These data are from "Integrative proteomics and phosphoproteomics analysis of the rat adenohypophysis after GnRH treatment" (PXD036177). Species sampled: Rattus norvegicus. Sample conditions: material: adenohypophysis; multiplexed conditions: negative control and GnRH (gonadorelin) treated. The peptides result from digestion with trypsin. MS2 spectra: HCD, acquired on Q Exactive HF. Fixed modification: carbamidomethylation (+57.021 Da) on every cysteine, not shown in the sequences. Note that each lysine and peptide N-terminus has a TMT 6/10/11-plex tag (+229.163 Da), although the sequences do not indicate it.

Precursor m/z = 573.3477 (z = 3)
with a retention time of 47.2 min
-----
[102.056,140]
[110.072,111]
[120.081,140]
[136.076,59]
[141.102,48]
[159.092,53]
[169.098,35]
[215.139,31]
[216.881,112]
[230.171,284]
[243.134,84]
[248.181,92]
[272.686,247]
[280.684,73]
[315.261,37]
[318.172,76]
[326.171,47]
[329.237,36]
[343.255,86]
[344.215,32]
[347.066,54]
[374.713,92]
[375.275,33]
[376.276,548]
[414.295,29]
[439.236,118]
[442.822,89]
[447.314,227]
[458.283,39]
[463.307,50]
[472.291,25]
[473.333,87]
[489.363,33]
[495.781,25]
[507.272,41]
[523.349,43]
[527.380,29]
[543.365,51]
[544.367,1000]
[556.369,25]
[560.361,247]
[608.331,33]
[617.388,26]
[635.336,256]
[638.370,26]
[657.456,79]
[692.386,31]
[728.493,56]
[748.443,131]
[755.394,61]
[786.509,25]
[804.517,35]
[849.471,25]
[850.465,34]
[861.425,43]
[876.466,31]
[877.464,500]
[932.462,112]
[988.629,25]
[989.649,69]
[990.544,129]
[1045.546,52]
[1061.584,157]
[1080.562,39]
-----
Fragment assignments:
376.276	y1 +K
447.314	y2 +A
544.367	y3 +P
272.686	y3^2
657.456	y4 +L
728.493	y5 +A
344.215	b1 +N
507.272	b2 +Y
635.336	b3 +Q
877.464	b5 +LE
990.544	b6 +L
1061.584	b7 +A
849.471	a5
141.102	internal PA-28
169.098	internal PA
215.139	internal LE-28
243.134	internal LE
102.056	Imm-E
136.076	Imm-Y
230.171	whole tag
Best hit: NYQLELALPAK
Match probability: 0.99
PTMs: only the fixed ones; Precursor mass error: +1.9 ppm; Matched intensity: 60%; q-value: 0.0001; Neutral mass: 1717.021 Da